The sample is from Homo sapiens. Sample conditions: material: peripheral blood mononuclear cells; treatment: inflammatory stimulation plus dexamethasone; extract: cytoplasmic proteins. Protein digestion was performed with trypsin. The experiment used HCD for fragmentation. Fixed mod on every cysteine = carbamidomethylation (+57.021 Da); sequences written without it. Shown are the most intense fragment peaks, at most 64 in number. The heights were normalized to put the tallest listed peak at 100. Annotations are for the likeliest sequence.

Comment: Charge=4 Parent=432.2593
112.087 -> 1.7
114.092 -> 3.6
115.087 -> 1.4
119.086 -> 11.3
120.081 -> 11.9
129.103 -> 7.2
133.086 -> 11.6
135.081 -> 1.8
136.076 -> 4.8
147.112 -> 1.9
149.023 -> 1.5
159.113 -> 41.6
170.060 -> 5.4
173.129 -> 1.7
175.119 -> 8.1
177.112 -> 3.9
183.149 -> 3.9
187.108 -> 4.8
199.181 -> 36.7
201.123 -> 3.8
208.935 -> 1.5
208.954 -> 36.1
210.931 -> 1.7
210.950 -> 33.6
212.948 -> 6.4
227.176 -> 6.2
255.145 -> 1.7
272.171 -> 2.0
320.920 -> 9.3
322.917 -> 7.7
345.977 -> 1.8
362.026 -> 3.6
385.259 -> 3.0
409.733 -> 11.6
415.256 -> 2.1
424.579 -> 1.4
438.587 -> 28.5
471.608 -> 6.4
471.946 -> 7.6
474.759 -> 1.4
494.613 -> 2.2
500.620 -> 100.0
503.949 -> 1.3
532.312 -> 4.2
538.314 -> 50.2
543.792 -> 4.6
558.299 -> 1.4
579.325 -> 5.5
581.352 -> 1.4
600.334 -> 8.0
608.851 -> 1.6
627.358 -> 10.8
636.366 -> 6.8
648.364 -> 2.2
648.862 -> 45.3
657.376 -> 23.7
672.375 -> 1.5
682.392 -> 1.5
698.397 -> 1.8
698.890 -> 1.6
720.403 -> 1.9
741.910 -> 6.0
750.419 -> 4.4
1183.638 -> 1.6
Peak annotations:
175.119 → y1
272.171 → y2
385.259 → y3
409.733 → y7++
608.851 → y10++
657.376 → y11++
438.587 → y11+++
471.608 → y12+++
750.419 → y13++
500.620 → y13+++
538.314 → y14+++
227.176 → b2
255.145 → y2-NH3
581.352 → y5-NH3
543.792 → y9-NH3++
600.334 → y10-NH3++
648.364 → y11-H2O++
648.862 → y11-NH3++
698.397 → y12-NH3++
741.910 → y13-NH3++
199.181 → a2
159.113 → int(SV-CO)
173.129 → int(LS-CO)
187.108 → int(SV)
201.123 → int(LS)
112.087 → imm. R-NH3
136.076 → imm. Y
471.946 → y12+++ iso1
Peptide candidates: {"LLSVPLREGYGRIPR": 0.99}
Modified residues: none
Monoisotopic mass: 1725.0050 Da
Precursor mass error: +1.8 ppm
Share of listed intensity explained: 66%
Bonds covered: 9 of 14
Protein match: Apoptosis-associated speck-like protein containing a CARD (PYCARD, Q9ULZ3)
Species: Homo sapiens
Observed mass: 1725.008 Da